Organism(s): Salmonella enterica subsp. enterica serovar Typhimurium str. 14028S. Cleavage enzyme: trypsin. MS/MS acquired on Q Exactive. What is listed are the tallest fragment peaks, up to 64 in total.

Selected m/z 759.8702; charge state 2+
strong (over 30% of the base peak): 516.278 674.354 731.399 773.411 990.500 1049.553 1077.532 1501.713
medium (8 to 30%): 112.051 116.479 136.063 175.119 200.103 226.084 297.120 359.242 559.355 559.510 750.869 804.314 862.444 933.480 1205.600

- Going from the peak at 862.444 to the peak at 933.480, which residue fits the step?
  The gap comes to 71.036. The residue that fits is alanine (A), residue mass 71.037.

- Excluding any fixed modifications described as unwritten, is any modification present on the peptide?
  No, nothing to report.

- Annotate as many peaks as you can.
  y1 +R: 175.12
y3 +AL: 359.24
y5 +LS: 559.36
y7 +GD: 731.40
y8 +M: 862.44
y9 +A: 933.48
y10 +G: 990.50
y11 +S: 1077.53
y12 +Q: 1205.60
b2 +QA: 200.10
b3-NH3: 297.12
precursor-H2O(2+): 750.87

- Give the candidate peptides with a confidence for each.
  QANQSGAMGDLSALR (very strong)

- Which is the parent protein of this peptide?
  Probable protein adenylyltransferase Fic (fic, P20751, Salmonella typhimurium), residues 172 to 186 (shared; other genes: 9).

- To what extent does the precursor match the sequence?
  The theoretical value, m/z 759.8701, yields a relative error of +0.1 ppm.

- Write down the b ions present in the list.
  b2.